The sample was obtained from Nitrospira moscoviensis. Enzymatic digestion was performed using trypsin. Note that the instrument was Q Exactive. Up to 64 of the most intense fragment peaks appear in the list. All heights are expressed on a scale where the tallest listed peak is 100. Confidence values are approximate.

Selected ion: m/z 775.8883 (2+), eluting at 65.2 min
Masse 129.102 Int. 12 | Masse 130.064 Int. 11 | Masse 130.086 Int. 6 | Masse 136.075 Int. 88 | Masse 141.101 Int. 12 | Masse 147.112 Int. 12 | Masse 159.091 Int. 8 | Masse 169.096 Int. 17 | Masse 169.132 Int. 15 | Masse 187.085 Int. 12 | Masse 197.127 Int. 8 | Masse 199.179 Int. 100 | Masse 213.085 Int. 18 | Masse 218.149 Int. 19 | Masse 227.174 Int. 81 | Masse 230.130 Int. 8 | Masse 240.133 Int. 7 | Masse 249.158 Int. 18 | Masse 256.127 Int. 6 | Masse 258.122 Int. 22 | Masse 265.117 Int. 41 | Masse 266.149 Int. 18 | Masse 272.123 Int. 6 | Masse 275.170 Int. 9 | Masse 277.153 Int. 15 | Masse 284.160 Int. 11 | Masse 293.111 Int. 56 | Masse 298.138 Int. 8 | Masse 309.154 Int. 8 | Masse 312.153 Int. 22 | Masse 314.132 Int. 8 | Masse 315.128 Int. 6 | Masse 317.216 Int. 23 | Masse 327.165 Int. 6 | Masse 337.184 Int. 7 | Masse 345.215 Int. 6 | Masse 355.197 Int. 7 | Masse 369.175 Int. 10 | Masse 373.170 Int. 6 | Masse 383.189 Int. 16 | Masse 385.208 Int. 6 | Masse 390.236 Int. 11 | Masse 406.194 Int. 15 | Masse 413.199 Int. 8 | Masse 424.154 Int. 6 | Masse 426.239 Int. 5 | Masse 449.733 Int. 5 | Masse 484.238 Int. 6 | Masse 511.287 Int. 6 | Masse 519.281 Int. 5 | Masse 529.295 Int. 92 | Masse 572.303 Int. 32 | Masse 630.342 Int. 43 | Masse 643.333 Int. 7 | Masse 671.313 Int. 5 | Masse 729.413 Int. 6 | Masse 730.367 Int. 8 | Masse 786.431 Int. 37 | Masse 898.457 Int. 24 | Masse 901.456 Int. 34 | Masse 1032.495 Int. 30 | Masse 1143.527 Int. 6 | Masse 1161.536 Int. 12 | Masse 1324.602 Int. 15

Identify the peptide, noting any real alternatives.
#1 ILYEMDGVTPDVAK [99%]

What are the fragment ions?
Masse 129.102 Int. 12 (y1-H2O) | Masse 130.064 Int. 11 (none) | Masse 130.086 Int. 6 (y1-NH3) | Masse 136.075 Int. 88 (Imm-Y) | Masse 141.101 Int. 12 (none) | Masse 147.112 Int. 12 (y1) | Masse 159.091 Int. 8 (none) | Masse 169.096 Int. 17 (none) | Masse 169.132 Int. 15 (none) | Masse 187.085 Int. 12 (none) | Masse 197.127 Int. 8 (none) | Masse 199.179 Int. 100 (a2) | Masse 213.085 Int. 18 (int PD) | Masse 218.149 Int. 19 (y2) | Masse 227.174 Int. 81 (b2) | Masse 230.130 Int. 8 (none) | Masse 240.133 Int. 7 (none) | Masse 249.158 Int. 18 (int LY-CO) | Masse 256.127 Int. 6 (none) | Masse 258.122 Int. 22 (none) | Masse 265.117 Int. 41 (int YE-CO) | Masse 266.149 Int. 18 (none) | Masse 272.123 Int. 6 (int DGV) | Masse 275.170 Int. 9 (none) | Masse 277.153 Int. 15 (int LY) | Masse 284.160 Int. 11 (none) | Masse 293.111 Int. 56 (int YE) | Masse 298.138 Int. 8 (none) | Masse 309.154 Int. 8 (none) | Masse 312.153 Int. 22 (int PDV) | Masse 314.132 Int. 8 (int TPD) | Masse 315.128 Int. 6 (none) | Masse 317.216 Int. 23 (y3) | Masse 327.165 Int. 6 (none) | Masse 337.184 Int. 7 (none) | Masse 345.215 Int. 6 (none) | Masse 355.197 Int. 7 (int GVTP) | Masse 369.175 Int. 10 (none) | Masse 373.170 Int. 6 (int DGVT) | Masse 383.189 Int. 16 (int PDVA) | Masse 385.208 Int. 6 (y8-NH3^2) | Masse 390.236 Int. 11 (b3) | Masse 406.194 Int. 15 (int LYE) | Masse 413.199 Int. 8 (int VTPD) | Masse 424.154 Int. 6 (int YEM) | Masse 426.239 Int. 5 (none) | Masse 449.733 Int. 5 (none) | Masse 484.238 Int. 6 (none) | Masse 511.287 Int. 6 (y5-H2O) | Masse 519.281 Int. 5 (b4) | Masse 529.295 Int. 92 (y5) | Masse 572.303 Int. 32 (none) | Masse 630.342 Int. 43 (y6) | Masse 643.333 Int. 7 (none) | Masse 671.313 Int. 5 (none) | Masse 729.413 Int. 6 (y7) | Masse 730.367 Int. 8 (none) | Masse 786.431 Int. 37 (y8) | Masse 898.457 Int. 24 (none) | Masse 901.456 Int. 34 (y9) | Masse 1032.495 Int. 30 (y10) | Masse 1143.527 Int. 6 (y11-H2O) | Masse 1161.536 Int. 12 (y11) | Masse 1324.602 Int. 15 (y12)
Probable co-eluting peptide: AWVDAGAVSAAPVSAAPASAPAEAGK (3+), giving b2 258.12, y3 275.17, y6 572.30, y7 643.33, b7 671.31, y8 730.37, y10 898.46